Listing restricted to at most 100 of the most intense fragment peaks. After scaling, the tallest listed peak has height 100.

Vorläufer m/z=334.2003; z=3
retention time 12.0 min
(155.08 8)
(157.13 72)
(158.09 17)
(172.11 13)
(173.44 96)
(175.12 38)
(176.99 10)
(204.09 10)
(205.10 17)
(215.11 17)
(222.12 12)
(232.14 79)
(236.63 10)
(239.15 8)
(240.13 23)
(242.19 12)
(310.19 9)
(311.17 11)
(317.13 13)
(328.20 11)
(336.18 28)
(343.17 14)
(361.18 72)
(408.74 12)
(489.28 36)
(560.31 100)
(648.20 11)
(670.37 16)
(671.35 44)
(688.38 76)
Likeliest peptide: ALKQAKEGR (prob. 0.99)
Modified residues: none
Molecular formula: C42H77N15O13
Monoisotopic mass: 999.5825 Da
Mass error: -3.4 ppm
Share of listed intensity explained: 73%
Bond coverage: 7 of 8
Interpreted peaks:
a(2): 157.13
y(1)-NH3: 158.09
y(1): 175.12
y(2)-NH3: 215.11
y(2): 232.14
y(4)-NH3 2+: 236.63
internal LK: 242.19
precursor-H2O 3+: 328.20
y(6)-NH3 2+: 336.18
y(3)-H2O: 343.17
y(3): 361.18
y(7) 2+: 408.74
y(4): 489.28
y(5): 560.31
y(6)-H2O: 670.37
y(6)-NH3: 671.35
y(6): 688.38

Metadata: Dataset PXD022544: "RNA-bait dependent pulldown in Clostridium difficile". This sample is of Clostridioides difficile 630 origin. Sample conditions: strain: 630; material: cell lysate; extract: RNA-bait pull-down eluate (streptavidin beads). The sample was digested using trypsin. Recorded with HCD fragmentation (instrument: Orbitrap Fusion).